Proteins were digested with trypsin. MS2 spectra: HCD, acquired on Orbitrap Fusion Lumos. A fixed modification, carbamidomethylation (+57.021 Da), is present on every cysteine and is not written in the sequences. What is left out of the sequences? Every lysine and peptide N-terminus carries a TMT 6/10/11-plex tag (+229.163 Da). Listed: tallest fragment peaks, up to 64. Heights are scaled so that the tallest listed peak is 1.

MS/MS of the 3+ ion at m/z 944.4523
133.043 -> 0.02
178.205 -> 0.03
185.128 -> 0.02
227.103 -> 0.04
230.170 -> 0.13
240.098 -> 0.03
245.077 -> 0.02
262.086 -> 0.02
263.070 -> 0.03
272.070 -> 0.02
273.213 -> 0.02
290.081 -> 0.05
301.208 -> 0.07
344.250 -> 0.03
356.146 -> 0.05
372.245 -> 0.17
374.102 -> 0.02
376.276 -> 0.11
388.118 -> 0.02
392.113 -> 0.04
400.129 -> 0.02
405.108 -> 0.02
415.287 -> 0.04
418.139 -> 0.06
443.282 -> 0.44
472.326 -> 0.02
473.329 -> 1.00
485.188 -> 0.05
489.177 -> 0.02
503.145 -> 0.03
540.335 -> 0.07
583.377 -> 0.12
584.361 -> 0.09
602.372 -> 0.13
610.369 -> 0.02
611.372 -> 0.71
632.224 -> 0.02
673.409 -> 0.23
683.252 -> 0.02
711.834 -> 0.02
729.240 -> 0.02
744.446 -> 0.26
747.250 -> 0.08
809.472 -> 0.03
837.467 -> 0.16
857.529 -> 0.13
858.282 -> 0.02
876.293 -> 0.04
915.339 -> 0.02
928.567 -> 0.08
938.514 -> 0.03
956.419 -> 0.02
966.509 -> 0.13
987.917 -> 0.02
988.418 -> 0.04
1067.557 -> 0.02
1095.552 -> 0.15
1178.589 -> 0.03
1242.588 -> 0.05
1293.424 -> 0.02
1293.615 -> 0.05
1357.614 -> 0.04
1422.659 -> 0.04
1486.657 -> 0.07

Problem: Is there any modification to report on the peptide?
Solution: Reportable modification: yes; oxidation on M10.

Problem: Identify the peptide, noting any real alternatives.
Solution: AAAPAPEEEM[+15.9949]DECEQALAAEPK (secure, 99%)

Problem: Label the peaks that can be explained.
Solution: imm C(cam) (133.043), AL internal (185.128), PE internal (227.103), tag ion (230.170), DE internal (245.077), EC-CO internal (262.086), M[+15.9949]D internal (263.070), EC-H2O internal (272.070), a1 (273.213), EC internal (290.081), b1 (301.208), a2 (344.250), PEE internal (356.146), b2 (372.245), EM[+15.9949]D-H2O internal (374.102), y1 (376.276), EM[+15.9949]D internal (392.113), CEQ-H2O internal (400.129), DEC internal (405.108), a3 (415.287), CEQ internal (418.139), b3 (443.282), y2 (473.329), PEEE internal (485.188), CEQA internal (489.177), b4 (540.335), a5 (583.377), y3-H2O (584.361), y3 (602.372), b5 (611.372), PEEEM[+15.9949] internal (632.224), y4 (673.409), y5 (744.446), PEEEM[+15.9949]D internal (747.250), a7 (809.472), b7 (837.467), y6 (857.529), y7 (928.567), a8 (938.514), b8 (966.509), a9 (1067.557), b9 (1095.552), b10-CH4SO (1178.589), b10 (1242.588), b11-CH4SO (1293.615), b11 (1357.614), b12-CH4SO (1422.659), b12 (1486.657)